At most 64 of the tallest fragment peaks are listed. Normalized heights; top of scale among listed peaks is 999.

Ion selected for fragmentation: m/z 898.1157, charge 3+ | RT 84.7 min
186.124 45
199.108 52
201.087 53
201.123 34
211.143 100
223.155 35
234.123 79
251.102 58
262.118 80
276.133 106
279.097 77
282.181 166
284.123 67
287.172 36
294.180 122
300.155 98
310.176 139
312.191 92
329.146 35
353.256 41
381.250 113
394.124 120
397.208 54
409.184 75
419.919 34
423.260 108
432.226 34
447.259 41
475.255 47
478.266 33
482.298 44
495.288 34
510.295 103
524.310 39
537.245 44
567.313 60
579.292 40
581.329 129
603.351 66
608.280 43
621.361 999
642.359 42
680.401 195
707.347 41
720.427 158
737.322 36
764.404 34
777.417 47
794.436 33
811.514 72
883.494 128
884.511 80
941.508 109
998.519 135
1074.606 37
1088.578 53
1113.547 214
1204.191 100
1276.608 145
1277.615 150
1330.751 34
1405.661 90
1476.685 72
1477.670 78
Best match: LGEPIAVNFFQAEYDDYVPTLYK
Chance of being right: 99%
Mods: none
Formula: C128H182N26O38
Precursor mass error: +5.4 ppm
Bonds covered: 19 of 22
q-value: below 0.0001
Measured neutral mass: 2691.325 Da
Residues whose order the peaks leave open: L1-E3, Y22-K23
Peak identities:
310.176  y2
423.260  y3
524.310  y4
621.361  y5
720.427  y6
883.494  y7
998.519  y8
1113.547  y9
1276.608  y10
1405.661  y11
1476.685  y12
300.155  b3
397.208  b4
510.295  b5
581.329  b6
680.401  b7
794.436  b8
941.508  b9
1088.578  b10
603.351  y5-H2O
777.417  b8-NH3
482.298  a5
199.108  int(PT)
201.087  int(AE)
211.143  int(PI)
234.123  int(NF-CO)
251.102  int(YD-CO)
262.118  int(NF)
276.133  int(FQ)
279.097  int(YD)
282.181  int(PIA)
284.123  int(GEP)
294.180  int(PTL-H2O)
312.191  int(PTL)
329.146  int(QAE)
381.250  int(PIAV)
394.124  int(YDD)
409.184  int(NFF)
432.226  int(AVNF)
475.255  int(PTLY)
537.245  int(NFFQ)
642.359  int(PIAVNF)
1277.615  y10 iso1

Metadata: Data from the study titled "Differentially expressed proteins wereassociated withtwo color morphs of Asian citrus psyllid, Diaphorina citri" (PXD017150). Sampled organism(s): Diaphorina citri. The study compares protein profiles of blue and non-blue (gray and yellow) color morphs of the Asian citrus psyllid, which differ in flight capacity and in how efficiently they transmit the Huanglongbing-associated bacterium. It also asks how infection with that bacterium changes the abundance of immunity-related proteins in each morph. For digestion, trypsin was used. Note that the instrument was Q Exactive.